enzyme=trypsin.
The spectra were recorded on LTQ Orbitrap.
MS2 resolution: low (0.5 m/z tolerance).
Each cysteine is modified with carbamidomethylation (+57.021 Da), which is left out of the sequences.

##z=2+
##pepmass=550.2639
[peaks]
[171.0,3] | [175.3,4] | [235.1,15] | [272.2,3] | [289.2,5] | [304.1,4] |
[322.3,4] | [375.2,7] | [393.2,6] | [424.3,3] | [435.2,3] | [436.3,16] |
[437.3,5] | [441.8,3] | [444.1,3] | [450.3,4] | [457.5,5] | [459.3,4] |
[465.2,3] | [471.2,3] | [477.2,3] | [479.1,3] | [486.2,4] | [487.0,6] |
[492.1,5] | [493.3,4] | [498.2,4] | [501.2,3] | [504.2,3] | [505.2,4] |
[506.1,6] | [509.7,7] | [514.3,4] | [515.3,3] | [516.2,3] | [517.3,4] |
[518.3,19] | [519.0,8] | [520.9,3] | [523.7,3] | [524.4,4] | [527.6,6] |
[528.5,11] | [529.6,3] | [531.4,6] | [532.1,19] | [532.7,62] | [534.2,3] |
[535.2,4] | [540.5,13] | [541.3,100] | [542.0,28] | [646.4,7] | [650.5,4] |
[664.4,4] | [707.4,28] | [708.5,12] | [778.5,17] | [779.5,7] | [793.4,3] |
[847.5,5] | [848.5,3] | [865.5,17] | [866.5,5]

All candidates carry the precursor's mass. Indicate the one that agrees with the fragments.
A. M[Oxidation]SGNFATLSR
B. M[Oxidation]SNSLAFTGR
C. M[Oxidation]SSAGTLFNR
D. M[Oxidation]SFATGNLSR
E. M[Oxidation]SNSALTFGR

It's C: M[Oxidation]SSAGTLFNR. Totals of matched b and y ions: 5 for A, 6 for B, 13 for C, 5 for D and 6 for E.

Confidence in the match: 0.99
Annotated peaks: parent-H2O++ 541.3; y6 707.4; y7 778.5; y8 865.5; y3 436.3; b2 235.1; y6 isotope 708.5; b7-H2O 646.4; y7 isotope 779.5; b4-H2O 375.2; y4-H2O 531.4; b4 393.2; y8-H2O 847.5; y2 289.2; y8 isotope 866.5; y3 isotope 437.3; y5 650.5; b3-H2O 304.1; b3 322.3; b7 664.4; y1 175.3; b5 450.3; y2-NH3 272.2; b8-H2O 793.4